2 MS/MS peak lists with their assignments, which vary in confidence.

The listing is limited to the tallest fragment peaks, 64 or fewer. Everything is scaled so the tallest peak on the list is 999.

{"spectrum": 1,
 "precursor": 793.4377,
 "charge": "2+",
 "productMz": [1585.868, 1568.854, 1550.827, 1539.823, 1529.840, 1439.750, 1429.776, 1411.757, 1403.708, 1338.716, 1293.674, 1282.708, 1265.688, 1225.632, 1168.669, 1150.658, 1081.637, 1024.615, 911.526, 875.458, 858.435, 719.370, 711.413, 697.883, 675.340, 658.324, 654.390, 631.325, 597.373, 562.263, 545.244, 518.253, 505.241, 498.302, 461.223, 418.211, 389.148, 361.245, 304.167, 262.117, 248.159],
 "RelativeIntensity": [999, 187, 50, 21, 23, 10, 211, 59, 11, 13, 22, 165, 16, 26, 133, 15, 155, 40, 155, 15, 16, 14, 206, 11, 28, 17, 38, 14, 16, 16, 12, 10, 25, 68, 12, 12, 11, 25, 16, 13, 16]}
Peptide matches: {"GVFNSGLK[Lactyl]GGVHLTK": "75%", "something else": "25%"}
Annotation: 1585.868 prec; 1429.776 y13; 711.413 y7; 1282.708 y12; 911.526 y8; 1081.637 y10; 1168.669 y11; 498.302 y4; 1411.757 y13-H2O; 1024.615 y9; 654.390 y6; 675.340 b7; 1225.632 b12; 505.241 b5; 361.245 y3; 658.324 b7-NH3; 304.167 b3; 858.435 b8-NH3; 562.263 b6; 1265.688 y12-NH3; 597.373 y5; 248.159 y2; 875.458 b8; 1150.658 y11-H2O; 1338.716 b13; 262.117 internal FN; 418.211 b4; 545.244 b6-NH3; 1439.750 b14

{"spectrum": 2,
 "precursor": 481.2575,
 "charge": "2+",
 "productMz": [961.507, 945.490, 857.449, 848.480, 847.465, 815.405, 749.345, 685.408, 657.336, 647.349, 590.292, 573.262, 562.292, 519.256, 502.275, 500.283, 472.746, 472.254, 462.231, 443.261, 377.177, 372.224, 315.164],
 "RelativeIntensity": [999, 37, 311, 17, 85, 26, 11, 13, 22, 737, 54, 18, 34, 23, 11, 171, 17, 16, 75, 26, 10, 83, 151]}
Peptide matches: {"NK[Lactyl]FGAPQK": "75%", "something else": "25%"}
Annotation: 961.507 prec; 647.349 y6; 500.283 y5; 315.164 b2; 847.465 y7; 372.224 y3; 462.231 b3; 590.292 b5; 443.261 y4; 815.405 b7; 519.256 b4; 573.262 b5-NH3; 472.746 prec-NH3 2+; 472.254 prec-H2O 2+

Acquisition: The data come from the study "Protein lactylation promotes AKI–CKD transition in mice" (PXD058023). Species: Mus musculus. Protein cleavage by trypsin. Data were collected on timsTOF Pro. Where isotope peaks gave a fragment's charge, it was converted to its singly charged m/z.